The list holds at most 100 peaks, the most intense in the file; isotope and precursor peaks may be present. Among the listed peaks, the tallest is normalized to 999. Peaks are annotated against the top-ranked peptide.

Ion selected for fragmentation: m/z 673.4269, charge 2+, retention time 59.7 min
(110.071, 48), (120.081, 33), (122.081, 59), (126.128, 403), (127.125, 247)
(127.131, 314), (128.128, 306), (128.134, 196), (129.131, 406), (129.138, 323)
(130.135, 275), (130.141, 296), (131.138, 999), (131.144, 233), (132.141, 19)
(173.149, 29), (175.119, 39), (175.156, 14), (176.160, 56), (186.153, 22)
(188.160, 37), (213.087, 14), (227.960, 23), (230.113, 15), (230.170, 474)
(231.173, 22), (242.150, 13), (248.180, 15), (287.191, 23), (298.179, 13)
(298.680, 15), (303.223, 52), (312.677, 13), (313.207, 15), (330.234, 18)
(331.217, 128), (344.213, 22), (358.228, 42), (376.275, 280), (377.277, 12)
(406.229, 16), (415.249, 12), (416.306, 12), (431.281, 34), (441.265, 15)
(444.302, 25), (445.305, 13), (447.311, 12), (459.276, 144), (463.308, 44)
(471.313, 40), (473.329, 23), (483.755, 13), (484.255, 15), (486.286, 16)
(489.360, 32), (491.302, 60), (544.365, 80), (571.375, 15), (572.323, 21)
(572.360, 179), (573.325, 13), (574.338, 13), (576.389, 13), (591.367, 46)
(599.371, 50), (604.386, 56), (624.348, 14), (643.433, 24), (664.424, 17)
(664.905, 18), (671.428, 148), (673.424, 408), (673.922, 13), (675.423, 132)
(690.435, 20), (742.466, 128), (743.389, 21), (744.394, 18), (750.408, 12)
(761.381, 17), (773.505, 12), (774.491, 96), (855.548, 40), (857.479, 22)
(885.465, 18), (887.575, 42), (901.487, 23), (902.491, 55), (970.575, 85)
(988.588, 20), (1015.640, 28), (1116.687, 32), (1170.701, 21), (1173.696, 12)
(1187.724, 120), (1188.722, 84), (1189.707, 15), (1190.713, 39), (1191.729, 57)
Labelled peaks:
- 376.28: y1 +K[+229.1629]
- 491.30: y2 +D
- 604.39: y3 +L
- 675.42: y4 +A
- 774.49: y5 +V
- 887.58: y6 +L
- 1015.64: y7 +Q
- 331.22: b1 +[+229.1629]-T
- 459.28: b2 +Q
- 572.36: b3 +L
- 671.43: b4 +V
- 742.47: b5 +A
- 855.55: b6 +L
- 970.58: b7 +D
- 441.27: b2-H2O
- 303.22: a1
- 431.28: a2
- 544.37: a3
- 643.43: a4
- 664.42: prec-H2O²⁺
- 673.42: prec²⁺
- 242.15: int. QL
- 230.17: cleaved tag
- 126.13: reporter
- 127.13: reporter
- 127.13: reporter
- 128.13: reporter
- 128.13: reporter
- 129.13: reporter
- 129.14: reporter
- 130.14: reporter
- 130.14: reporter
- 131.14: reporter
- 131.14: reporter
- 132.14: reporter+i
- 231.17: cleaved tag+i
- 377.28: y1+i
- 673.92: prec²⁺+i
Peptide: [+229.1629]-TQLVALDK[+229.1629]
Reliability: high
Elemental formula: C55[13C]8H110N12[15N]2O17 | Share of listed intensity explained: 80% | Bond coverage: 7 of 7 | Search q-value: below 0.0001 | From protein: Poly [ADP-ribose] polymerase (Parp, P35875) | Species: Drosophila melanogaster

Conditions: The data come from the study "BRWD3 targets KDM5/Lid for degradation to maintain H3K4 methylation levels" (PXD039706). The biological source of the sample is Drosophila melanogaster. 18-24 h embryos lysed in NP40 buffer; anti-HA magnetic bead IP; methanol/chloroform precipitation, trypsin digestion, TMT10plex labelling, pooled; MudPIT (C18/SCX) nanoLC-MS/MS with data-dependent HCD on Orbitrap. Conditions of this sample: material: embryos; time: 18-24 h after egg laying; extract: anti-HA immunoprecipitation; mixed conditions: BRWD3-HA IP and Oregon-R control IP, 3 replicates each. Cleaved with trypsin. Fragmentation was carried out by HCD, with Orbitrap Fusion as the instrument.